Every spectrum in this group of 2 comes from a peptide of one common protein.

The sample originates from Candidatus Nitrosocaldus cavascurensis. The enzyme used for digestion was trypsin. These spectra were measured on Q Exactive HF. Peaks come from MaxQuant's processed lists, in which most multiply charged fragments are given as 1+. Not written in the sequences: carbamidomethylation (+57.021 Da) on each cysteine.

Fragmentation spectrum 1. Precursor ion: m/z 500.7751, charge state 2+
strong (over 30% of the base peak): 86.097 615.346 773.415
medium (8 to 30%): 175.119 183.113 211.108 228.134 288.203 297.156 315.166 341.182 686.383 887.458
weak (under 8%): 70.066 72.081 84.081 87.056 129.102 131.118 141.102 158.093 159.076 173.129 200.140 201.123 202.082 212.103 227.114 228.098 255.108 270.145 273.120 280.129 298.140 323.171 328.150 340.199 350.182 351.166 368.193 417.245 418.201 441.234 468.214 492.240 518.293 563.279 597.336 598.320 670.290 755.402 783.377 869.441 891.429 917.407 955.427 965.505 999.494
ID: LNSAPTEIR, 99%
Matched peaks: 70.066 = imm P, 86.097 = imm L/I, 87.056 = imm N, 158.093 = y1-17, 159.076 = int. SA, 175.119 = y1, 200.140 = a2, 202.082 = int. NS, 211.108 = b2-17, 228.134 = b2, 255.108 = int. NSA-18, 270.145 = int. APT, 273.120 = int. NSA, 288.203 = y2, 297.156 = b3-18, 298.140 = b3-17, 315.166 = b3, 328.150 = int. PTE, 368.193 = b4-18, 417.245 = y3, 441.234 = int. PTEI, 518.293 = y4, 597.336 = y5-18, 598.320 = y5-17, 615.346 = y5, 686.383 = y6, 755.402 = y7-18, 773.415 = y7, 869.441 = y8-18, 887.458 = y8

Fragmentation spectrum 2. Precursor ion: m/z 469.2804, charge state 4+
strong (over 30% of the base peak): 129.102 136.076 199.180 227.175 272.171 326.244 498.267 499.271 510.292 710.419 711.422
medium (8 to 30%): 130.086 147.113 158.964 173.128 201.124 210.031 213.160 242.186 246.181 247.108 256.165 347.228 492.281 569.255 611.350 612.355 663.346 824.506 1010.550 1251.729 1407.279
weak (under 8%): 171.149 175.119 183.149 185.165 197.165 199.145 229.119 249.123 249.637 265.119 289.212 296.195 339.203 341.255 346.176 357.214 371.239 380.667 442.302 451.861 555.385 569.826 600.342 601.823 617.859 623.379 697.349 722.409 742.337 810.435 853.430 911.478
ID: LKVTLKPLQDDIYTVK, 99%
Matched peaks: 129.102 = y1-18, 130.086 = y1-17, 136.076 = imm Y, 147.113 = y1, 242.186 = b2, 246.181 = y2, 339.203 = int. PLQ, 341.255 = b3, 347.228 = y3, 442.302 = b4, 492.281 = y4-18, 510.292 = y4, 555.385 = b5, 569.255 = int. PLQDD, 617.859 = b11-17^2, 623.379 = y5, 853.430 = y7, 1251.729 = b11

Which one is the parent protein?
Putative Copper resistance D domain protein (NCAV_1576, A0A2K5ASY5).

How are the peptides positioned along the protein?
LNSAPTEIR (44-52), LKVTLKPLQDDIYTVK (91-106).

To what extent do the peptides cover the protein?
3% of the sequence (25 out of 940 residues).